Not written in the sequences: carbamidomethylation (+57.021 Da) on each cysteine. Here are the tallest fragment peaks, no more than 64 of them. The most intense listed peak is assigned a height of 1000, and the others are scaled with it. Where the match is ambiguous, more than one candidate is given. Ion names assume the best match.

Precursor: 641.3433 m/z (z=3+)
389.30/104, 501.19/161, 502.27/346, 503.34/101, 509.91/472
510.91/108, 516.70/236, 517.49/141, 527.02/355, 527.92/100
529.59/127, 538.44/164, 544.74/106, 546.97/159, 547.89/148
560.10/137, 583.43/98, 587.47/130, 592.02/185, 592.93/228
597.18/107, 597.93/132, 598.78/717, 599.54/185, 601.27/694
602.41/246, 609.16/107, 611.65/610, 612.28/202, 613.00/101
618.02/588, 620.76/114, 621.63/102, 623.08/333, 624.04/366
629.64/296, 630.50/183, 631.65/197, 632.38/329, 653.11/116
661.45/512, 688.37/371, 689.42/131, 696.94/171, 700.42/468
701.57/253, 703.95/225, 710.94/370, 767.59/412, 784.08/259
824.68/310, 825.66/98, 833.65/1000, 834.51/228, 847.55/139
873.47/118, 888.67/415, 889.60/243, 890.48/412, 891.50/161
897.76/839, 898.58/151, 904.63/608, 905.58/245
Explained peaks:
y3 +NQK 389.30
y4 +I 502.27
y5 +V 601.27
y6 +V 700.42
y7 +F 847.55
y8 +G 904.63
y11++ +SDK 618.02
y13++ +GD 703.95
y14++ +C 784.08
y15++ +V 833.65
y16++ +K 897.76
y16+++ 598.78
b6 688.37
b8 +SD 890.48
b9++ +K 509.91
b10++ +G 538.44
b11++ +F 611.65
b12++ +V 661.45
b13++ +V 710.94
b14++ +I 767.59
b15++ +N 824.68
b16++ +Q 888.67
y4 13C 503.34
y5 13C 602.41
b6 13C 689.42
y6 13C 701.57
b8 13C 891.50
y8 13C 905.58
Suggested sequence: KKVCGDSDKGFVVINQK
Match confidence: firm, 99%
Mods: only the fixed ones
Elemental formula: C83H140N24O26S
Calculated monoisotopic mass: 1921.0091 Da
Mass error: -0.6 ppm
Intensity explained: 64%
Bonds covered: 14 of 16
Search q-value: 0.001
Taxon: Mus musculus
Neutral mass: 1921.008 Da
Order not fixed by the main ion series: G5-D6, S7-D8

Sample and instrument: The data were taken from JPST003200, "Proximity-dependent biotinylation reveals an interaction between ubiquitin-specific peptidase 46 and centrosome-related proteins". The sample derives from Mus musculus. Sample conditions: strain: Neuro2a; material: cells; treatment: biotin; extract: streptavidin pull-down, SDS-PAGE gel slice, in-gel trypsin digest; method: nanoLC C18, LTQ-Orbitrap Velos Pro, data-dependent CID. Enzymatic digestion was performed using trypsin. Expect fragment mass errors of up to 0.5 m/z.